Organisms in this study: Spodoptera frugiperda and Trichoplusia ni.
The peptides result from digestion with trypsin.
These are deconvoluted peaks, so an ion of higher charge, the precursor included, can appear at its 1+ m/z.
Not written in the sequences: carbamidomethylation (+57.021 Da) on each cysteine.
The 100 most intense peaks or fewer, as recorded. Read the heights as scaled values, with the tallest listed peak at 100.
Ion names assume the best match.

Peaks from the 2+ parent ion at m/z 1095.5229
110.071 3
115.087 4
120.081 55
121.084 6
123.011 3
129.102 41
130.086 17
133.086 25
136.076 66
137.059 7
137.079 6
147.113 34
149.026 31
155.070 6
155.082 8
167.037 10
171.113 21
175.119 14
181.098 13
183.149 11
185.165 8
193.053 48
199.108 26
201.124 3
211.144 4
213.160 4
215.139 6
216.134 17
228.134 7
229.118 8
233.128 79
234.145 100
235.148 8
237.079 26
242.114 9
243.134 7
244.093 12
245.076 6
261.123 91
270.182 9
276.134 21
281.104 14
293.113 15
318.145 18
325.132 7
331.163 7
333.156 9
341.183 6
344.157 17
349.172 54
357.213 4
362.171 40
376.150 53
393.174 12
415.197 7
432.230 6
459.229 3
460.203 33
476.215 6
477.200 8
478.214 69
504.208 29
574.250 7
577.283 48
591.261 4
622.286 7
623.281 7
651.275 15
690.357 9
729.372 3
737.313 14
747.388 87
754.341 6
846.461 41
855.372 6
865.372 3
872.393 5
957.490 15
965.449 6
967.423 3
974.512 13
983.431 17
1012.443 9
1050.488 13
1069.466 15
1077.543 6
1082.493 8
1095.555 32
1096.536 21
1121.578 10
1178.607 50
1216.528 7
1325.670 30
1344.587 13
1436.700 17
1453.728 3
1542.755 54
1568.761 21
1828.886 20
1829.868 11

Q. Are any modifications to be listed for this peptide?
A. None to report.

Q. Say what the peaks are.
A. imm. F (120.081), imm. F M+1 (121.084), y1-H2O (129.102), y1-NH3 (130.086), imm. Y (136.076), imm. Y M+1 (137.079), y1 (147.113), int. GL (171.113), int. PT-H2O (181.098), int. LV-CO (185.165), int. PT (199.108), int. VE-CO (201.124), int. LV (213.160), y2-H2O (216.134), int. QV (228.134), int. VE (229.118), a2 (233.128), y2 (234.145), y2 M+1 (235.148), int. DQ (244.093), int. ED (245.076), b2 (261.123), int. VGL (270.182), int. QF (276.134), y3-H2O (331.163), int. QFG (333.156), b3-H2O (344.157), y3 (349.172), b3 (362.171), int. PYD (376.150), b4 (459.229), y4-H2O (460.203), int. TPYD (477.200), y4 (478.214), int. PYDQ (504.208), int. PTPYD (574.250), y5 (577.283), b5 (622.286), int. PYDQF (651.275), y6 (690.357), y7-H2O (729.372), b6 (737.313), y7 (747.388), y8 (846.461), b7 (865.372), y9-NH3 (957.490), y9 (974.512), b8 (1012.443), b9 (1069.466), y10 (1121.578), y11 (1178.607), b10 (1216.528), y12 (1325.670), b11 (1344.587), y13-NH3 (1436.700), y13 (1453.728), y14 (1568.761), y16 (1828.886)

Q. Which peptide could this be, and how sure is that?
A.
  YPTPYDQFGFQVGLVEDSK - 0.99

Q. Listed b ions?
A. b2, b3, b4, b5, b6, b7, b8, b9, b10 and b11.

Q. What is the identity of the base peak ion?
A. That's y2 at m/z 234.145, in other words the last 2 residues (SK), charge 1+.

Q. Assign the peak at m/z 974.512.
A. m/z 974.512 corresponds to y9, i.e. the last 9 residues (QVGLVEDSK), charge 1+.

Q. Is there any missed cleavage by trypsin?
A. The peptide contains none.